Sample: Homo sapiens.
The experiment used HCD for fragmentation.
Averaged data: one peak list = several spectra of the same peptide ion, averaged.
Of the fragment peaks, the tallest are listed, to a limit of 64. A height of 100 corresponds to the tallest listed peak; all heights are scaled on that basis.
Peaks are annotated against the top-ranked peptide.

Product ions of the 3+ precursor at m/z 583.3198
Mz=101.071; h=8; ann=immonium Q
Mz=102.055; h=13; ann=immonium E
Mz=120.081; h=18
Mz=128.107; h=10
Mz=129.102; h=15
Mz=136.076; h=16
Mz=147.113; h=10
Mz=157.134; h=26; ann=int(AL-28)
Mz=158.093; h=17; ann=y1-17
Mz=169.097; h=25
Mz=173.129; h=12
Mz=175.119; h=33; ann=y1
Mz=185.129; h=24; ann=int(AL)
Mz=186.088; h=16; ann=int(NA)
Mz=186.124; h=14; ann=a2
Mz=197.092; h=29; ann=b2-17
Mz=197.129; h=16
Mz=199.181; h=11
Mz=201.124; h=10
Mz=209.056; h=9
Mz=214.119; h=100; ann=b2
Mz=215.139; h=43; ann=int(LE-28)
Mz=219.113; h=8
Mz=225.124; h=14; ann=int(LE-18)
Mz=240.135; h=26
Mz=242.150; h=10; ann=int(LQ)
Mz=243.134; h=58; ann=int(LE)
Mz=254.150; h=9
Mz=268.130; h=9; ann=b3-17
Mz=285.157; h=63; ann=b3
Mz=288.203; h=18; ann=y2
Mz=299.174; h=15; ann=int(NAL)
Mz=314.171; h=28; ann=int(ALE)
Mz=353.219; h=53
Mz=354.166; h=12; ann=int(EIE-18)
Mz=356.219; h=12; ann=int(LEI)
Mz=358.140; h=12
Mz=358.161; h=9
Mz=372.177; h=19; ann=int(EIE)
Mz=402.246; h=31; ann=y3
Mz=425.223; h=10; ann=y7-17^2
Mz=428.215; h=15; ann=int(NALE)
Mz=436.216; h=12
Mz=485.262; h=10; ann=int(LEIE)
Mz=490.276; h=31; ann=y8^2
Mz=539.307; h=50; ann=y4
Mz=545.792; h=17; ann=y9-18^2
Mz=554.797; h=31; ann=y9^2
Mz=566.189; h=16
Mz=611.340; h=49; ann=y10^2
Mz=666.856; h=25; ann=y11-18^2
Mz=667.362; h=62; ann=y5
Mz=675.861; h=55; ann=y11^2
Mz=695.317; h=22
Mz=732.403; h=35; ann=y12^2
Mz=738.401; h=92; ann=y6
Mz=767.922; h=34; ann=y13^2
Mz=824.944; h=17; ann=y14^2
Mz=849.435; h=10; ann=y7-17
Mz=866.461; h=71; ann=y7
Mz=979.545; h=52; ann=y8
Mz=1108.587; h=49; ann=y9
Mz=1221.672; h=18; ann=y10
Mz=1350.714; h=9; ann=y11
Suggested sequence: VNALEIELQAQHNLR
Conf.: 99%
Lower-ranked matches: none close
Formula: C75H126N24O24 | Calculated monoisotopic mass: 1746.9377 Da | Intensity explained: 81% | Cleavages seen: 14 of 14